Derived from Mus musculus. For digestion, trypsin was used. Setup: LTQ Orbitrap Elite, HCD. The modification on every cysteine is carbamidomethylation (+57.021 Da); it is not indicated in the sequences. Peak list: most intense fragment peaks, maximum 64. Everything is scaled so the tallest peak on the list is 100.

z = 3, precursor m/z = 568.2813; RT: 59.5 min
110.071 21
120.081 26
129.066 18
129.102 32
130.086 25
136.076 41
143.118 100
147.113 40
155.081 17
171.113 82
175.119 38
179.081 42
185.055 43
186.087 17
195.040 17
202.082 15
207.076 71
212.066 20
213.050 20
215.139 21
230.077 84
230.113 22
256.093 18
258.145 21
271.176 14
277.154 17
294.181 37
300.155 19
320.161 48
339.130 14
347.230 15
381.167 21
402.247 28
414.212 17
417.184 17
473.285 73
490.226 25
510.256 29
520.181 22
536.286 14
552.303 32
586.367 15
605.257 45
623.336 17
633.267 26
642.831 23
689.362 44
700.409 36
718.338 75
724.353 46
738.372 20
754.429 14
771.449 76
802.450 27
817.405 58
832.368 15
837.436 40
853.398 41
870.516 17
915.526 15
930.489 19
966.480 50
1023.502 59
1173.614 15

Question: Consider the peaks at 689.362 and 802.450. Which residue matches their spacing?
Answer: A difference of 113.088 is observed; it matches leucine or isoleucine (L/I), residue mass 113.084.

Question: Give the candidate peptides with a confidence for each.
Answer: DNATQEEILHYLEK, 99%

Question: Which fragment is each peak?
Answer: b2 at 230.08; y5 at 689.36; Imm-Y at 136.08; y1 at 147.11; y4 at 552.30; y1-H2O at 129.10; y6 at 802.45; y1-NH3 at 130.09; y10-NH3++ at 642.83; y2-H2O at 258.15; Imm-H at 110.07; b2-H2O at 212.07; b2-NH3 at 213.05; int(LHY) at 414.21; y7 at 915.53; y9 at 1173.61; a2 at 202.08
Apparently also in the isolation window: QCSSGLQAVANIAGGIR/3 at m/z 567.96, with y1 at 175.12; y4 at 402.25; y5 at 473.29; b5 at 520.18; y6 at 586.37; b6 at 633.27; y7 at 700.41; y8 at 771.45; y9 at 870.52